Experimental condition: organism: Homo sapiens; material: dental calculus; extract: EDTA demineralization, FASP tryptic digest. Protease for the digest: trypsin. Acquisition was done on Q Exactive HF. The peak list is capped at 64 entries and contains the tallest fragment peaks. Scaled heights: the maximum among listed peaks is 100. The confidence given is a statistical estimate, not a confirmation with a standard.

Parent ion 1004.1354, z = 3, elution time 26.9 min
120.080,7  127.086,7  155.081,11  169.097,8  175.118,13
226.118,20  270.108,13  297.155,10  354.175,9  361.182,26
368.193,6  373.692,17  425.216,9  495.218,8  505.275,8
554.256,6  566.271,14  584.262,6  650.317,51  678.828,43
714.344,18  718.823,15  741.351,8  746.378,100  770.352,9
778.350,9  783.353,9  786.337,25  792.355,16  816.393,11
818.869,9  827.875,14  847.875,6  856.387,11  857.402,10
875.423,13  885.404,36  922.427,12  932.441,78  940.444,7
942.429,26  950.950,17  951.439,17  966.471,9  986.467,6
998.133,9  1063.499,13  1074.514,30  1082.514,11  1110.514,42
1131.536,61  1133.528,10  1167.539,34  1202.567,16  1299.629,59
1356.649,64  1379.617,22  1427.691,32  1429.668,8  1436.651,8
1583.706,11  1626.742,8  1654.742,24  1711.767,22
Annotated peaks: no ion series assigned
Assignment: no peptide assigned
Observed mass: 3009.384 Da